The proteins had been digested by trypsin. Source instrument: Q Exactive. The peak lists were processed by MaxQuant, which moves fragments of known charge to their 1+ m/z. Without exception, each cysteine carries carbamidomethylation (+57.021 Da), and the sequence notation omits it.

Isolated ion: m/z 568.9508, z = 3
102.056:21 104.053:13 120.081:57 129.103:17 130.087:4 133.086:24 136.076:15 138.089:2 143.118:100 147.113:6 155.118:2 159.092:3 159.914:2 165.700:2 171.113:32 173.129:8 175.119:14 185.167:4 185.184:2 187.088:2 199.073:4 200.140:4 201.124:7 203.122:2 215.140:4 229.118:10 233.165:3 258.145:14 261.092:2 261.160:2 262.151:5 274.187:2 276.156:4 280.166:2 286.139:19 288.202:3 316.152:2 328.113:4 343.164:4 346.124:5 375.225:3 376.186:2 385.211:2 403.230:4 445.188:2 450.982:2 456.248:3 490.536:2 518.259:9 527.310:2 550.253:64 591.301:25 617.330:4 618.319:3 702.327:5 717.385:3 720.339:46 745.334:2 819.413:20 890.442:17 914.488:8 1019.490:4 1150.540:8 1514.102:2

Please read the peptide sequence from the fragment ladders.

The uncharged mass of the precursor at m/z 568.9508 (3+) is 1703.831 Da.

The y series is read from the C-terminus and starts from water plus a proton (19.018):
y1 147.113: +128.095 = K
y2 276.156: +129.043 = E
y3 375.225: +99.069 = V
y5 591.301: +216.076 = maybe D + T, or E + S; order not shown
y6 720.339: +129.038 = E
y7 819.413: +99.074 = V
y8 890.442: +71.029 = A
y9 1019.490: +129.048 = E
y10 1150.540: +131.050 = M
Remaining mass between the last y ion and MH+: 554.30 = a stretch that the mass alone does not identify

From the N-terminus, the b series, with one proton (1.007) as its origin:
b2 171.113: +170.106 = maybe A + V, or G + L/I; order not shown
b3 286.139: +115.026 = D
b4 343.164: +57.025 = G
b5 456.248: +113.084 = L/I

Between the cleavages of b 456.248 and y 1150.540, by the precursor mass: 99.06 = V

Partial sequence: [170.106 Da]DGLVMEAVE[216.076 Da]VEK. I and L are not distinguished.

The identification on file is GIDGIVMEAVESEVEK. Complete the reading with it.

The gap of 170.106 is GI, calculated 170.106.
The gap of 216.076 is SE, calculated 216.075.
Total: 1703.829 Da calculated, 1703.831 Da from the precursor.

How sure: near certain
Explained peaks: 102.056 (imm. E), 104.053 (imm. M), 129.103 (y1-H2O), 130.087 (y1-NH3), 143.118 (a2), 147.113 (y1), 171.113 (b2), 201.124 (int(ID-CO)), 229.118 (int(ID)), 258.145 (a3), 261.092 (int(ME)), 276.156 (y2), 286.139 (b3), 316.152 (int(VES)), 328.113 (int(ESE-H2O)), 343.164 (b4), 346.124 (int(ESE)), 375.225 (y3), 385.211 (int(DGIV)), 456.248 (b5), 591.301 (y5), 702.327 (y6-H2O), 720.339 (y6), 819.413 (y7), 890.442 (y8), 1019.490 (y9), 1150.540 (y10)